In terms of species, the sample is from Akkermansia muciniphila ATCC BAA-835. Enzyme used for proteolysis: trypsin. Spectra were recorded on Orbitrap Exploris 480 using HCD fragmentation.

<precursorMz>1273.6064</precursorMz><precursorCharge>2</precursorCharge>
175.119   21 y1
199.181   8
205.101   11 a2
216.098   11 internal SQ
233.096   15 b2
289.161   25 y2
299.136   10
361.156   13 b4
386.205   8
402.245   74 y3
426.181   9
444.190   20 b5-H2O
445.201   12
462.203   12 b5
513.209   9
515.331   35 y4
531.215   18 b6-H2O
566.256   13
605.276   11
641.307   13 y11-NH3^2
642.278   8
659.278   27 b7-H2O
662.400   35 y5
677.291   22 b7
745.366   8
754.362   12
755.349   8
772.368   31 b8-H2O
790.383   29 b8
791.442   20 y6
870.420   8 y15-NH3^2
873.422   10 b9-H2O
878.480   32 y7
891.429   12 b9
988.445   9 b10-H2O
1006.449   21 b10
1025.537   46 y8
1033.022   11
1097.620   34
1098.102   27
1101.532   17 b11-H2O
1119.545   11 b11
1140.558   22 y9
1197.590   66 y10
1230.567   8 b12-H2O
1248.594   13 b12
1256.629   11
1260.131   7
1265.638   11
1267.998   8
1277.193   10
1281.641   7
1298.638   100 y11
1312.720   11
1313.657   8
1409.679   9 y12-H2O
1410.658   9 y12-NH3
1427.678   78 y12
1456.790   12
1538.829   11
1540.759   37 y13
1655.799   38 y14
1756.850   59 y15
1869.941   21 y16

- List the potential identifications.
    TMAGTSQLTDLETGDFSEFILNR (99%)

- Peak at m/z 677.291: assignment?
  You are looking at b7 at m/z 677.291, which corresponds to the first 7 residues (TMAGTSQ), charge 1+.

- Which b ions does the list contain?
  b2, b4, b5, b7, b8, b9, b10, b11 and b12.

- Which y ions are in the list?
  y1, y2, y3, y4, y5, y6, y7, y8, y9, y10, y11, y12, y13, y14, y15 and y16.

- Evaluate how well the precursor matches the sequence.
  -0.9 ppm, based on a calculated m/z of 1273.6076.